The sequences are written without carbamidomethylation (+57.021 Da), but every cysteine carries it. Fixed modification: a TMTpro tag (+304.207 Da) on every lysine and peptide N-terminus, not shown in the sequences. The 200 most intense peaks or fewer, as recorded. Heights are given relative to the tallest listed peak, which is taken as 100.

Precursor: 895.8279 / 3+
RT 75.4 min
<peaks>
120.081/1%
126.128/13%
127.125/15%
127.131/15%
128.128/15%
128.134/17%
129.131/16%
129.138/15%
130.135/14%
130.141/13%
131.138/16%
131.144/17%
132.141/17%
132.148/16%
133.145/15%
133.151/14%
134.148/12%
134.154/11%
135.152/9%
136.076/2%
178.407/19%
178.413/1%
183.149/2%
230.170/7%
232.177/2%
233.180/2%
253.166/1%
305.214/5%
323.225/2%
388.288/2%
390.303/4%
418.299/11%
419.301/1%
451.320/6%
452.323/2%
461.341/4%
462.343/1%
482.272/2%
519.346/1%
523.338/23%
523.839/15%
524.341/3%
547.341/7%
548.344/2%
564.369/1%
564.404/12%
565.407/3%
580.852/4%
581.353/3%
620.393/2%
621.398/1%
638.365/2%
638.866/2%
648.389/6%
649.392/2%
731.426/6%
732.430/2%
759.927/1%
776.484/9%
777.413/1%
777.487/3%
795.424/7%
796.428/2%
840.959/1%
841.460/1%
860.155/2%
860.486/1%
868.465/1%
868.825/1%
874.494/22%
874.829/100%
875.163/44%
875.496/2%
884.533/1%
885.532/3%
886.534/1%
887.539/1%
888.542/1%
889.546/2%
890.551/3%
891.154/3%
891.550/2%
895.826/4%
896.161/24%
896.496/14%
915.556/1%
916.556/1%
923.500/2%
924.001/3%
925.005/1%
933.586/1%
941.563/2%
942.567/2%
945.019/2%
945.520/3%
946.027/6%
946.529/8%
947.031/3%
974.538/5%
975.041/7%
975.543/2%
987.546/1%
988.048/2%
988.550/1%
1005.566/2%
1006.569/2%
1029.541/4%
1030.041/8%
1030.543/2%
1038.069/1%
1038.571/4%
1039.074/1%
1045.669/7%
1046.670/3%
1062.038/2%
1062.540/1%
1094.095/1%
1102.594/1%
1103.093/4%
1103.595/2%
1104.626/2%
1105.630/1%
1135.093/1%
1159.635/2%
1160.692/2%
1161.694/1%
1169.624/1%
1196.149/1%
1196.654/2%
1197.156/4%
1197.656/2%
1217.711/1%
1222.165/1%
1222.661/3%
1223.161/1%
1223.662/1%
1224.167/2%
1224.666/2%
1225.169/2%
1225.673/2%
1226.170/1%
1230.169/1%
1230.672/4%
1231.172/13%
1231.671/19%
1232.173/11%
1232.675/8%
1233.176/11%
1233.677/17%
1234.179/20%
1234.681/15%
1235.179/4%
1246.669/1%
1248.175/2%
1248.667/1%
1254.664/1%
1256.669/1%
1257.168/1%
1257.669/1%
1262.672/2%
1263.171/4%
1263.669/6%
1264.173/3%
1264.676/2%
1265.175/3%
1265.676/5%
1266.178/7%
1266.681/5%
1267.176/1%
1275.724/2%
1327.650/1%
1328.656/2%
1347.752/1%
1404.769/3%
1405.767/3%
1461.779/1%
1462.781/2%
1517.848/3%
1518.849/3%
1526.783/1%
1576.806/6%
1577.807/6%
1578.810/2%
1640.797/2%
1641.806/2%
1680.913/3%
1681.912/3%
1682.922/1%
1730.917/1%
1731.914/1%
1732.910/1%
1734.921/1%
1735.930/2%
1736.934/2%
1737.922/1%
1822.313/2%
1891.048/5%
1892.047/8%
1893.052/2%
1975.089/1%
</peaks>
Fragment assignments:
y1 451.320
y2 564.404
y4 776.484
y6 1045.669
y6^2+ 523.338
y7 1160.692
y7^2+ 580.852
y8 1275.724
y8^2+ 638.365
y9 1404.769
y10 1517.848
y11 1680.913
y11^2+ 840.959
y13 1891.048
y13^2+ 946.027
b1 418.299
b2 547.341
b3 648.389
b4 795.424
b6 1005.566
b11 1640.797
y5-17 915.556
b4-64 731.426
b4-18 777.413
b6-64 941.563
b6-18 987.546
b7-64 1104.626
b8-64 1217.711
b10-64 1461.779
b11-64 1576.806
a1 390.303
a2 519.346
a3 620.393
prec-64^3+ 874.494
prec^3+ 895.826
internal-DIRP 482.272
immonium Y 136.076
tag ion 305.214
tag reporter 126.128
tag reporter 127.125
tag reporter 127.131
tag reporter 128.128
tag reporter 128.134
tag reporter 129.131
tag reporter 129.138
tag reporter 130.135
tag reporter 130.141
tag reporter 131.138
tag reporter 131.144
tag reporter 132.141
tag reporter 132.148
tag reporter 133.145
tag reporter 133.151
tag reporter 134.148
tag reporter 134.154
tag reporter 135.152
b1 13C 419.301
y1 13C 452.323
y6^2+ 13C 523.839
y6^2+ 13C2 524.341
b2 13C 548.344
y2 13C 565.407
y7^2+ 13C 581.353
a3 13C 621.398
y8^2+ 13C 638.866
b3 13C 649.392
b4-64 13C 732.430
y4 13C 777.487
b4 13C 796.428
y11^2+ 13C 841.460
y5-17 13C 916.556
b6-64 13C 942.567
y13^2+ 13C 946.529
y13^2+ 13C2 947.031
b6-18 13C 988.550
b6 13C 1006.569
y6 13C 1046.670
b7-64 13C 1105.630
y7 13C 1161.694
y9 13C 1405.767
b10-64 13C 1462.781
y10 13C 1518.849
b11-64 13C 1577.807
b11-64 13C2 1578.810
b11 13C 1641.806
y11 13C 1681.912
y11 13C2 1682.922
y13 13C 1892.047
y13 13C2 1893.052
Sequence: LETM(+15.99)PLYLEDDIRPDIK
Confidence: near certain
Mods: oxidation on M4
Molecular formula: C108[13C]14H199N23[15N]4O37S
Mass error: +1.0 ppm
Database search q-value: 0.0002
Source protein: Stearoyl-CoA desaturase (SCD, O00767)
Taxon: Homo sapiens
Neutral mass: 2684.462 Da

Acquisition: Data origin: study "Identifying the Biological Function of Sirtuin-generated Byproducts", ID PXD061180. The sample was obtained from Homo sapiens. Enzyme used for proteolysis: trypsin. Fragmentation was carried out by HCD, with Orbitrap Fusion Lumos as the instrument.